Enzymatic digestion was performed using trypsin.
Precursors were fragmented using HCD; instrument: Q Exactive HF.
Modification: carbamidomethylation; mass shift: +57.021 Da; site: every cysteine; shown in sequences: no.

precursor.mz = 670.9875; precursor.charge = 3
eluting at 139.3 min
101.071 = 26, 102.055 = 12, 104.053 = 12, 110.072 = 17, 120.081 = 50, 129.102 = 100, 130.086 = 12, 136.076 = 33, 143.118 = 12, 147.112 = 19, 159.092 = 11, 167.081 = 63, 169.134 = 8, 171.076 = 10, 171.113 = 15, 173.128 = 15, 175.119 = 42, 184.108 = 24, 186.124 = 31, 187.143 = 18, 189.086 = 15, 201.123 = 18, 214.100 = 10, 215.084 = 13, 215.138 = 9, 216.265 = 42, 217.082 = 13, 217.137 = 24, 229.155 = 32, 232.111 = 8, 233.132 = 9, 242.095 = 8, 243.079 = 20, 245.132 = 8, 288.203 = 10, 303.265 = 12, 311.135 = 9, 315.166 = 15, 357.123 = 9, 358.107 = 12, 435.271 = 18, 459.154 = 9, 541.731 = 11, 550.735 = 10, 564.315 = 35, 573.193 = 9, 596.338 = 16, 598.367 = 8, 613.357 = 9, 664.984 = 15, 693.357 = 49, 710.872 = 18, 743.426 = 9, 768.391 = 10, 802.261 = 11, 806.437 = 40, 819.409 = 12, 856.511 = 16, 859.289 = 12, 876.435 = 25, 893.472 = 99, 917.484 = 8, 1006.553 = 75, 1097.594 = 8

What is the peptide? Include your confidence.
QMDTN[Deamidated]NDGKLSLEEFIR
Posterior probability: 90%
Next best: QMDTNN[Deamidated]DGKLSLEEFIR, probability 5%
The fragments leave the site open.

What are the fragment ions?
101.07: a1
102.06: Imm-E
104.05: Imm-M
120.08: Imm-F
173.13: LS-CO internal
175.12: y1
186.12: GK internal
189.09: DT-CO internal
201.12: LS internal
217.08: DT internal
232.11: a2
242.10: b2-H2O
243.08: b2-NH3
288.20: y2
357.12: b3-H2O
358.11: b3-NH3
435.27: y3
459.15: b4-NH3
550.74: b10-H2O^2
564.32: y4
573.19: b5-H2O
596.34: y10^2
664.98: p-H2O^3
693.36: y5
710.87: y12^2
768.39: y13^2
802.26: b7-H2O
806.44: y6
859.29: b8-H2O
876.44: y15^2
893.47: y7
1006.55: y8